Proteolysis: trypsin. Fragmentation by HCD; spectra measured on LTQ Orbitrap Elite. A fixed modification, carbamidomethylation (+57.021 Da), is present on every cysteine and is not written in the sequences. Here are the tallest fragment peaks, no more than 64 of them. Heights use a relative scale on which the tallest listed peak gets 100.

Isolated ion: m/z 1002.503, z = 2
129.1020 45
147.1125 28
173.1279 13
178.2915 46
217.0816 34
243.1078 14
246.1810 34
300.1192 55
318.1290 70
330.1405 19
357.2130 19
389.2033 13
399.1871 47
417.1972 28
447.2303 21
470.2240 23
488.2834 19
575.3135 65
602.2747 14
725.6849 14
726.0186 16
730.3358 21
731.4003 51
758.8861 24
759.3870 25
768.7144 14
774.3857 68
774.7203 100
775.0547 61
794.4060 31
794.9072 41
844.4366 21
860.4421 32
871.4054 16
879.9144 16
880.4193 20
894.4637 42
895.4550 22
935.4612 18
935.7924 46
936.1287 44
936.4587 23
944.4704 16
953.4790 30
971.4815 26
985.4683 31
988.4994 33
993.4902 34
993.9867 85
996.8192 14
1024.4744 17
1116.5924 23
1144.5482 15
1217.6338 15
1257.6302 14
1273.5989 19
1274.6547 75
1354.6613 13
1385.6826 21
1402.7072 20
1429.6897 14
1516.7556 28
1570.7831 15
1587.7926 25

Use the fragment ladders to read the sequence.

At charge 2+, a precursor m/z of 1002.503 gives a neutral mass of 2002.991 Da.

We read the y series from the C-terminus, starting from water plus a proton (19.018):
y1 147.1125: +128.0947 = K
y2 246.1810: +99.0685 = V
y4 488.2834: +242.1024 = possibly N + Q (order not shown)
y5 575.3135: +87.0301 = S
y? 731.4003: +156.0868 = possibly R, or G + V (order not shown)
y? 860.4421: +129.0418 = E
y? 988.4994: +128.0573 = Q
y? 1116.5924: +128.0930 = K
y? 1217.6338: +101.0414 = T
y? 1274.6547: +57.0209 = G
y? 1516.7556: +242.1009 = possibly N + Q (order not shown)
y? 1587.7926: +71.0370 = A
Remainder from the last y ion to MH+: 416.21 = a gap, left open

b series, reading in from the N-terminus, initial value a proton (1.007):
b2 217.0816: +216.0743 = possibly D + T, or E + S (order not shown)
b3 318.1290: +101.0474 = T
b4 417.1972: +99.0682 = V
b6 602.2747: +185.0775 = possibly A + N, or G + Q (order not shown)
b7 730.3358: +128.0611 = Q
b? 1144.5482: +414.2124 = a gap, left open
b? 1273.5989: +129.0507 = E
b? 1429.6897: +156.0908 = possibly R, or G + V (order not shown)

The complement of y 1516.7556 lies 114.02 from b 602.2747: N

These steps get as far as <216.0743>TVANQGTKQE<156.0908>S<242.1024>VK, leaving the gaps open.

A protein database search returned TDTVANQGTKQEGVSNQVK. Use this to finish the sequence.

TD weighs 216.075, for the gap of 216.0743.
GV weighs 156.090, for the gap of 156.0908.
NQ weighs 242.102, for the gap of 242.1024.
Calculated mass 2002.992 Da; observed 2002.991 Da.

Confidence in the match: 0.99
Peak assignments:
147.1125  y(1)
246.1810  y(2)
488.2834  y(4)
575.3135  y(5)
731.4003  y(7)
860.4421  y(8)
988.4994  y(9)
1116.5924  y(10)
1217.6338  y(11)
1274.6547  y(12)
1516.7556  y(14)
758.8861  y(14)^2
1587.7926  y(15)
794.4060  y(15)^2
894.4637  y(17)^2
217.0816  b(2)
318.1290  b(3)
417.1972  b(4)
602.2747  b(6)
730.3358  b(7)
1144.5482  b(11)
1273.5989  b(12)
1429.6897  b(14)
879.9144  b(17)^2
129.1020  y(1)-H2O
357.2130  y(3)-NH3
971.4815  y(9)-NH3
1257.6302  y(12)-NH3
1385.6826  y(13)-NH3
1570.7831  y(15)-NH3
300.1192  b(3)-H2O
399.1871  b(4)-H2O
470.2240  b(5)-H2O
871.4054  b(17)-NH3^2
389.2033  a(4)
993.4902  precursor-H2O^2
993.9867  precursor-NH3^2
243.1078  internal NQ
330.1405  internal SNQ
759.3870  y(14)^2 isotope
794.9072  y(15)^2 isotope
880.4193  b(17)^2 isotope